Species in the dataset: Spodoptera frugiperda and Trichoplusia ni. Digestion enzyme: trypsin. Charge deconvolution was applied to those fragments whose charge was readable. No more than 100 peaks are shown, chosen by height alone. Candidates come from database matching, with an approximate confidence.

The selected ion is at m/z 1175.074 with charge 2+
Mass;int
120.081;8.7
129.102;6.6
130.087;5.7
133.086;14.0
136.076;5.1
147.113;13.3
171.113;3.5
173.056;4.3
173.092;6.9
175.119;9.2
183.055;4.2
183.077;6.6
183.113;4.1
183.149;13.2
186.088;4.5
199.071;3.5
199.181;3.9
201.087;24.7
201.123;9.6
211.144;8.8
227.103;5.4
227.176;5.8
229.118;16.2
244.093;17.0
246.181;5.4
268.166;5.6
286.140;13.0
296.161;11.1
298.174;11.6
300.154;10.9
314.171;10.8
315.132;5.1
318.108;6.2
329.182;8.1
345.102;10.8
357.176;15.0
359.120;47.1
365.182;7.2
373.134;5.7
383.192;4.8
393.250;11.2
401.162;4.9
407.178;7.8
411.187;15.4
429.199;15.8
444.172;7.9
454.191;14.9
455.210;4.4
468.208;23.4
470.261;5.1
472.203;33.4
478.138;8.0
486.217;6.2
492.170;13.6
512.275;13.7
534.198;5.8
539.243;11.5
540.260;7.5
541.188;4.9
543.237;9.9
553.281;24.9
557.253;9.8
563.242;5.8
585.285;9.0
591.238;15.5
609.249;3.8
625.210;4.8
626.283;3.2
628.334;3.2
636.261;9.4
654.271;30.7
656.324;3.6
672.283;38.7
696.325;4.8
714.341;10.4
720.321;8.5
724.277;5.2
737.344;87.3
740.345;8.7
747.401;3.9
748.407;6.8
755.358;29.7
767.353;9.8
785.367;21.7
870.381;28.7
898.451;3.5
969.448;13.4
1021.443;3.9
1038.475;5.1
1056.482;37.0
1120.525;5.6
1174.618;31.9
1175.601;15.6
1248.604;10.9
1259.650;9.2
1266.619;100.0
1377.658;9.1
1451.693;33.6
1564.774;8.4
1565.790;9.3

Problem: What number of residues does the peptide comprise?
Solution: Residue count: 21.

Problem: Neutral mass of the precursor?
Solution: Evaluating 2 × (m/z − 1.00728) gives 2348.133 Da.

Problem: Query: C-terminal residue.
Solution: Lysine, symbol K.

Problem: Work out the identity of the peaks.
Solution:
y1+ 147.113
y2+ 246.181
y3+ 393.250
y4+ 553.281
y5+ 755.358
y6+ 870.381
y7+ 969.448
y8+ 1056.482
y10+ 1266.619
y12+ 1451.693
y13+ 1564.774
b2+ 201.087
b3+ 314.171
b4+ 429.199
b5+ 486.217
b6+ 557.253
b7+ 672.283
b8+ 785.367
b9+ 898.451
y1-H2O+ 129.102
y1-NH3+ 130.087
y8-H2O+ 1038.475
y10-H2O+ 1248.604
y11-NH3+ 1377.658
b2-H2O+ 183.077
b3-H2O+ 296.161
b4-H2O+ 411.187
b5-H2O+ 468.208
b6-H2O+ 539.243
b7-H2O+ 654.271
b8-H2O+ 767.353
a2+ 173.092
internal LG 171.113
internal DG 173.056
internal IS-H2O 183.113
internal PI-CO 183.149
internal GQ 186.088
internal IL-CO 199.181
internal IS 201.123
internal PI 211.144
internal IL 227.176
internal LD 229.118
internal DGA 244.093
internal LDG 286.140
internal PIS 298.174
internal ALD 300.154
internal DW[Oxidation] 318.108
internal ALDG 357.176
internal DGAD 359.120
internal C[Carbamidomethyl]FV 407.178
internal DW[Oxidation]C[Carbamidomethyl] 478.138
internal PISVD 512.275
internal W[Oxidation]C[Carbamidomethyl]FV 609.249
internal DW[Oxidation]C[Carbamidomethyl]F 625.210
internal PISVDW[Oxidation] 714.341
imm. F 120.081
y13+ M+1 1565.790

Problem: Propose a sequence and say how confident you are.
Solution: {"EALDGADILGQPISVDW[Oxidation]C[Carbamidomethyl]FVK": "strong, 90%"}

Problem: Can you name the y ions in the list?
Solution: y1, y2, y3, y4, y5, y6, y7, y8, y10, y12 and y13.